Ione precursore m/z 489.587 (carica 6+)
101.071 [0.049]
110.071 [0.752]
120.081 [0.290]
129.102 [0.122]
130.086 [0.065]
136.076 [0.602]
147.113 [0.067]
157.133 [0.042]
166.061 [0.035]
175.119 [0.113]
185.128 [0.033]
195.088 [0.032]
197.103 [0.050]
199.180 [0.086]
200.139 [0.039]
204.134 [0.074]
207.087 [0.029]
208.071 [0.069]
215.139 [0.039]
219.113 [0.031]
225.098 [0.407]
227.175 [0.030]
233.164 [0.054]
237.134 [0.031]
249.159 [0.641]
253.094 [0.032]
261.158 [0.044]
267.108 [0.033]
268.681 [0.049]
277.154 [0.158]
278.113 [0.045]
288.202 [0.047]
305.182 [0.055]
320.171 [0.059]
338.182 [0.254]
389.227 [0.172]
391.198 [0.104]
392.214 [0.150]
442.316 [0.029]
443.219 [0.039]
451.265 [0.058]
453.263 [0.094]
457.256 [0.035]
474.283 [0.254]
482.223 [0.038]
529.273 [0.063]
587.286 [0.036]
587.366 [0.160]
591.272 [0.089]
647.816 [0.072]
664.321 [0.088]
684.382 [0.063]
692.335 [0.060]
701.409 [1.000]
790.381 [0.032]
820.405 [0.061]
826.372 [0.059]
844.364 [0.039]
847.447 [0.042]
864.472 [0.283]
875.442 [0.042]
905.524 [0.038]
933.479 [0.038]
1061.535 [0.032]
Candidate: LSHILEMDHFALVVHEQIQYHSTGK
P(correct): 99%
Alternatives: none close
Molecular formula: C132H202N36O38S
Calculated monoisotopic mass: 2931.4701 Da
Share of listed intensity explained: 39%
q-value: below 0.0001
Protein: Cystathionine beta-synthase (CBS, P35520)
Species: Homo sapiens
Observed mass: 2931.478 Da
Peak annotations:
101.071 [0.049] "immonium Q"
110.071 [0.752] "immonium H"
120.081 [0.290] "immonium F"
129.102 [0.122] "y1-H2O+"
130.086 [0.065] "y1-NH3+"
136.076 [0.602] "immonium Y"
147.113 [0.067] "y1+"
157.133 [0.042] "?"
166.061 [0.035] "?"
175.119 [0.113] "?"
185.128 [0.033] "?"
195.088 [0.032] "?"
197.103 [0.050] "?"
199.180 [0.086] "?"
200.139 [0.039] "?"
204.134 [0.074] "y2+"
207.087 [0.029] "?"
208.071 [0.069] "?"
215.139 [0.039] "?"
219.113 [0.031] "?"
225.098 [0.407] "?"
227.175 [0.030] "?"
233.164 [0.054] "?"
237.134 [0.031] "?"
249.159 [0.641] "?"
253.094 [0.032] "?"
261.158 [0.044] "?"
267.108 [0.033] "?"
268.681 [0.049] "?"
277.154 [0.158] "?"
278.113 [0.045] "?"
288.202 [0.047] "?"
305.182 [0.055] "y3+"
320.171 [0.059] "b3-H2O+"
338.182 [0.254] "b3+"
389.227 [0.172] "?"
391.198 [0.104] "?"
392.214 [0.150] "y4+"
442.316 [0.029] "?"
443.219 [0.039] "y11+++"
451.265 [0.058] "b4+"
453.263 [0.094] "?"
457.256 [0.035] "?"
474.283 [0.254] "?"
482.223 [0.038] "?"
529.273 [0.063] "y5+"
587.286 [0.036] "y10-NH3++"
587.366 [0.160] "?"
591.272 [0.089] "?"
647.816 [0.072] "b11++"
664.321 [0.088] "y11++"
684.382 [0.063] "?"
692.335 [0.060] "y6+"
701.409 [1.000] "?"
790.381 [0.032] "y20+++"
820.405 [0.061] "?"
826.372 [0.059] "?"
844.364 [0.039] "?"
847.447 [0.042] "?"
864.472 [0.283] "?"
875.442 [0.042] "?"
905.524 [0.038] "?"
933.479 [0.038] "y8+"
1061.535 [0.032] "y9+"

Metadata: This one is from Homo sapiens. Experimental condition: strain: VCaP; material: prostate cancer cell line. Protease used: trypsin. Fragment spectra were generated by HCD and measured on Q Exactive Plus.